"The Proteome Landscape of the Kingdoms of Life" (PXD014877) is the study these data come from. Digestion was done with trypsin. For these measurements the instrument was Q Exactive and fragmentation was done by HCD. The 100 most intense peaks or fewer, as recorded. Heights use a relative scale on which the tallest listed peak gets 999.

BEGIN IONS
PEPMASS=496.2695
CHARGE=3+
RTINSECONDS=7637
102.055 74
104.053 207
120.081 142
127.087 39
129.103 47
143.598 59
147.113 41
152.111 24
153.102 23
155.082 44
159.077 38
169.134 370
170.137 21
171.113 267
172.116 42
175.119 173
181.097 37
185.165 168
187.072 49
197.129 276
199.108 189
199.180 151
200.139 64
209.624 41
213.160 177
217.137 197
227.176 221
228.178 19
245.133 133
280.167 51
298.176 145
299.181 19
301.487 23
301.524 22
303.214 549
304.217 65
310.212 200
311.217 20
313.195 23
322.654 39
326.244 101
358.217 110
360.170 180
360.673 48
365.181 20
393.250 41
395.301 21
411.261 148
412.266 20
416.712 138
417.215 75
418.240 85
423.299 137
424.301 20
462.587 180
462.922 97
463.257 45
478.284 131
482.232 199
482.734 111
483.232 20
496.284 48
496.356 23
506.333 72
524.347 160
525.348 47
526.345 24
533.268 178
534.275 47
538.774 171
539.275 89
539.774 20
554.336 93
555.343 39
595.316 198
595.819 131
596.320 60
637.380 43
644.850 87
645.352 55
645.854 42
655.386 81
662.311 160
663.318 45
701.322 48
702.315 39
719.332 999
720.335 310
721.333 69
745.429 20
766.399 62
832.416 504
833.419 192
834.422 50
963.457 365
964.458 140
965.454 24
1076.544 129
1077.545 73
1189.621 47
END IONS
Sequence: TPVLLMLGEDDKR
Probability: 99%
Backbone bonds with an ion: 12 of 12
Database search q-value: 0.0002
Residues whose order the peaks leave open: none
Fragment assignments:
102.055,Imm-E
104.053,Imm-M
143.598,y2-NH3^2+
152.111,y2^2+
159.077,internal GE-CO
169.134,internal PV-CO
170.137,internal PV-CO 13C
171.113,a2
172.116,a2 13C
175.119,y1
181.097,b2-H2O
185.165,internal VL-CO
187.072,internal GE
197.129,internal PV
199.108,b2
199.180,internal LL-CO
209.624,y3^2+
213.160,internal VL
217.137,internal LM-CO
227.176,internal LL
228.178,internal LL 13C
245.133,internal LM
280.167,b3-H2O
298.176,b3
299.181,b3 13C
303.214,y2
304.217,y2 13C
310.212,internal PVL
311.217,internal PVL 13C
322.654,y5-H2O^2+
326.244,internal VLL
358.217,internal LLM
360.170,y6^2+
360.673,y6^2+ 13C
393.250,b4-H2O
411.261,b4
412.266,b4 13C
416.712,y7^2+
417.215,y7^2+ 13C
418.240,y3
423.299,internal PVLL
424.301,internal PVLL 13C
462.587,y12^3+
462.922,y12^3+ 13C
463.257,y12^3+ 13C2
482.232,y8^2+
482.734,y8^2+ 13C
483.232,y8^2+ 13C2
506.333,b5-H2O
524.347,b5
525.348,b5 13C
533.268,y4
534.275,y4 13C
538.774,y9^2+
539.275,y9^2+ 13C
539.774,y9^2+ 13C2
554.336,internal PVLLM
555.343,internal PVLLM 13C
595.316,y10^2+
595.819,y10^2+ 13C
596.320,y10^2+ 13C2
637.380,b6-H2O
644.850,y11^2+
645.352,y11^2+ 13C
645.854,y11^2+ 13C2
655.386,b6
662.311,y5
663.318,y5 13C
701.322,y6-H2O
719.332,y6
720.335,y6 13C
721.333,y6 13C2
832.416,y7
833.419,y7 13C
834.422,y7 13C2
963.457,y8
964.458,y8 13C
965.454,y8 13C2
1076.544,y9
1077.545,y9 13C
1189.621,y10